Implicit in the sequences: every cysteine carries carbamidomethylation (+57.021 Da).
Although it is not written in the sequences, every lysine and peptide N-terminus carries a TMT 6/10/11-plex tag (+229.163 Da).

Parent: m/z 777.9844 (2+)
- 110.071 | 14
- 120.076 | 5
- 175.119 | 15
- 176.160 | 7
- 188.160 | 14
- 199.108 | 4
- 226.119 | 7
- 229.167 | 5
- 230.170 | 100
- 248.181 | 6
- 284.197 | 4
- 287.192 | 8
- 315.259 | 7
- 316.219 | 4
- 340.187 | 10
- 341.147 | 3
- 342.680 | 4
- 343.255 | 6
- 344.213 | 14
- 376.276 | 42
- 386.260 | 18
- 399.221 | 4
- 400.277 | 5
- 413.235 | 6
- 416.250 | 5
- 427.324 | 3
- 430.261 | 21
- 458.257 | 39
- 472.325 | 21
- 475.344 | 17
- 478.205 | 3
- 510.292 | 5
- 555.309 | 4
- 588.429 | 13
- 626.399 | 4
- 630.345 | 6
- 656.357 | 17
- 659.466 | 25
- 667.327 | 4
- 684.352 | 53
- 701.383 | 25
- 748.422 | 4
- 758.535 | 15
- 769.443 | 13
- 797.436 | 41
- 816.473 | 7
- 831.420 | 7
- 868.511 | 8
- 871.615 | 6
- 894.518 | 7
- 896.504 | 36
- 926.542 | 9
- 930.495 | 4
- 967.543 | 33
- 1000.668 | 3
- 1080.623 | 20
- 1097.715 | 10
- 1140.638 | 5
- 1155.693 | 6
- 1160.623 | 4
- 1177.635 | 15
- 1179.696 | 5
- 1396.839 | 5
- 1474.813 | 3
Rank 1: GGNPELVALVK (99%)
Modified residues: only the fixed ones
Calculated monoisotopic mass: 1553.9547 Da
Precursor mass error: -0.3 ppm
Share of listed intensity explained: 68%
Cleavages seen: 10 of 10
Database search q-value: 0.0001
Protein: Geranylgeranyl pyrophosphate synthase (GGPS1, O95749)
Protein positions: 279-289
Species: Homo sapiens
Peaks accounted for:
  376.276 y1
  475.344 y2
  588.429 y3
  659.466 y4
  758.535 y5
  871.615 y6
  1000.668 y7
  1097.715 y8
  287.192 b1
  344.213 b2
  458.257 b3
  555.309 b4
  684.352 b5
  797.436 b6
  896.504 b7
  967.543 b8
  1080.623 b9
  1179.696 b10
  667.327 b5-NH3
  316.219 a2
  430.261 a3
  656.357 a5
  769.443 a6
  868.511 a7
  284.197 internal-LVA
  340.187 internal-PEL
  341.147 internal-NPE
  510.292 internal-PELVA
  230.170 whole tag

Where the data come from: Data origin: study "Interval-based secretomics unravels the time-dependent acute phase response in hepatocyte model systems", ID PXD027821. Organism: Homo sapiens. Sample details: material: secretome (cell culture supernatant). Digestion: trypsin. Recorded on Q Exactive.